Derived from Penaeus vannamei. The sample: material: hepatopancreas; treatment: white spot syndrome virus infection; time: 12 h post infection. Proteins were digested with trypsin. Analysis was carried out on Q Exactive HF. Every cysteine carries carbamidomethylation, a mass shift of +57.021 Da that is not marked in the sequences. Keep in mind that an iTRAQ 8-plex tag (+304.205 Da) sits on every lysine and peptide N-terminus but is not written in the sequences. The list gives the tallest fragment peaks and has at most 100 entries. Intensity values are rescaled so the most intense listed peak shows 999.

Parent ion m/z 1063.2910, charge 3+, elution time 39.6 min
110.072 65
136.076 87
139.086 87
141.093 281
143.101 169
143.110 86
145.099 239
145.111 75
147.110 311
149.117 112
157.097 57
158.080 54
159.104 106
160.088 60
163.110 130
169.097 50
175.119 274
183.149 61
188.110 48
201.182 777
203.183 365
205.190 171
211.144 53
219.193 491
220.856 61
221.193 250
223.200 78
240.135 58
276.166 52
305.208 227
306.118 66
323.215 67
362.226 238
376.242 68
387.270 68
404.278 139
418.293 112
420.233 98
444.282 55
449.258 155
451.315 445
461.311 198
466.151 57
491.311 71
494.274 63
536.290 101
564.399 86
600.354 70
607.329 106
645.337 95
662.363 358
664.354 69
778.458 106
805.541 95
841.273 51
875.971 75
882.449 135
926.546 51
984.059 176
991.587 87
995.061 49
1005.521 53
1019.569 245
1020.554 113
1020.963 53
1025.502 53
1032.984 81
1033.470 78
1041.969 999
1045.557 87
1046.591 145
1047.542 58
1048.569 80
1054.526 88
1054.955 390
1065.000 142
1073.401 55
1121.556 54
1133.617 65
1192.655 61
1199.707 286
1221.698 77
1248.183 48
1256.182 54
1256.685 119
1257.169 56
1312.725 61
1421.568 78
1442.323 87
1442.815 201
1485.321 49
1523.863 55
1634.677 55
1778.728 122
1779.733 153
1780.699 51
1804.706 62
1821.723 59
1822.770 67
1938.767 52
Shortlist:
- RPLVVSQDYGKDETSVGALIK [90%]
Modifications: only the fixed ones | Chemical formula: C121[13C]21H239N36[15N]3O42 | Calculated monoisotopic mass: 3186.8380 Da | Mass error: +4.1 ppm | Share of listed intensity explained: 14% | Bonds covered: 9 of 20 | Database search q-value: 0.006 | Order not shown by the fragments: P2-D8, Y9-K11, T14-V16, G17-A18
Matched peaks:
136.076	Y immonium
451.315	y1
461.311	b1
564.399	y2
600.354	b8++
805.541	y5
926.546	b11++
984.059	b12++
1048.569	b13++
1133.617	b15-H2O++
1199.707	b8
1256.182	b18++
1256.685	b18++ isotope
1312.725	b19++